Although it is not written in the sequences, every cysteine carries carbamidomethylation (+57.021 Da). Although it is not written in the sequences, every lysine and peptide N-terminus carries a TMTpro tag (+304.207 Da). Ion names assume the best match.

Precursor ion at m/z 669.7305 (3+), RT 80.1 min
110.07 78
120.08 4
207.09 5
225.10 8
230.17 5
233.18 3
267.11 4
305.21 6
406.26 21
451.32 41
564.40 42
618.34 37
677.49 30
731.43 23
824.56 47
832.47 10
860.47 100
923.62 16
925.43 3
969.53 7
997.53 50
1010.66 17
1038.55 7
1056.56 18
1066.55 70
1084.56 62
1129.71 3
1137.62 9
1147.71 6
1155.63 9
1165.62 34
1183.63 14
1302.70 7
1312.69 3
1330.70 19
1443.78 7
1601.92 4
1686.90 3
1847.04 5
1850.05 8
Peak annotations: 860.47 -> b(5) | 110.07 -> immonium H | 1066.55 -> b(7)-H2O | 1084.56 -> b(7) | 997.53 -> b(6) | 824.56 -> y(4) | 564.40 -> y(2) | 451.32 -> y(1) | 618.34 -> b(3) | 1165.62 -> b(8)-H2O | 677.49 -> y(3) | 731.43 -> b(4) | 406.26 -> b(1) | 1330.70 -> b(9) | 1056.56 -> a(7) | 1010.66 -> y(6) | 923.62 -> y(5) | 1183.63 -> b(8) | 832.47 -> a(5) | 1155.63 -> a(8) | 225.10 -> internal-HS | 969.53 -> a(6) | 1302.70 -> a(9) | 1443.78 -> b(10) | 305.21 -> tag ion | 1147.71 -> y(7) | 207.09 -> internal-HS-H2O | 1601.92 -> y(11) | 120.08 -> immonium F | 267.11 -> internal-EH | 1312.69 -> b(9)-H2O | 1129.71 -> y(7)-H2O
Peptide call: TPDLEHSVFLLK (near certain, 99%)
Modified residues: only the fixed ones; Calculated monoisotopic mass: 2006.1698 Da; Mass error: -0.0 ppm; Bond coverage: 10 of 11; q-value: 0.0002; Measured neutral mass: 2006.170 Da; Order taken from the database: P2-D3

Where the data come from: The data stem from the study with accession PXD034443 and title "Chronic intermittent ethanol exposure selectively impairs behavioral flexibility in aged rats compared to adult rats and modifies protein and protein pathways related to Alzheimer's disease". Sample organism: Rattus norvegicus. Recorded for this sample: material: hippocampus; time: aged (70 weeks old at start); tmt mix: ethanol gavage and water gavage rats; fraction: 8. The peptides result from digestion with trypsin. Instrument | Q Exactive HF.